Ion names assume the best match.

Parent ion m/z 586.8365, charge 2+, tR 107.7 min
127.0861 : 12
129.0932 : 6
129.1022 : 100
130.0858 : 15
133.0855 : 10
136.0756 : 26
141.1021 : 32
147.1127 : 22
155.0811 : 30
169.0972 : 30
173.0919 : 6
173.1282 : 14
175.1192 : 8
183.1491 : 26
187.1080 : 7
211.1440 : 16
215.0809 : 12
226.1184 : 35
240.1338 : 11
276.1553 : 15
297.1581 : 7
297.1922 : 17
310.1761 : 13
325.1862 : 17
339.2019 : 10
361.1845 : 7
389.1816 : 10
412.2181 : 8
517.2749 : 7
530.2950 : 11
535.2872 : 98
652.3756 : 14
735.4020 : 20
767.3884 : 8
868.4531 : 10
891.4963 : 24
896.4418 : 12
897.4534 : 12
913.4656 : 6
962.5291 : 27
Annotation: y1 147.1127; y2 310.1761; y5 535.2872; y7 735.4020; y9 891.4963; y10 962.5291; y11²⁺ 530.2950; b2 211.1440; b4 339.2019; y1-H2O 129.1022; y1-NH3 130.0858; a2 183.1491; internal-PAG 226.1184; internal-PAGV 325.1862; internal-PGAY 389.1816; internal-PAGVS 412.2181; imm Y 136.0756
Peptide call: LPAGVSIPGAYK
Assignment confidence: near certain, 99%
Also possible: none
Modifications: none; Monoisotopic mass: 1171.6601 Da; Precursor mass error: -1.4 ppm; Cleavages seen: 8 of 11; Source protein: AA9 family lytic polysaccharide monooxygenase C (AA9C, Q4WBU0); Position in protein: 196-207; Cleavage: one end was not made by the enzyme; Stretches of unproven order: S6-I7, P8-A10

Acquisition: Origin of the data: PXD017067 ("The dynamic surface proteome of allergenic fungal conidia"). Sample details: strain: CEA10; material: resting conidia. The digesting enzyme was trypsin. For these measurements the instrument was Q Exactive.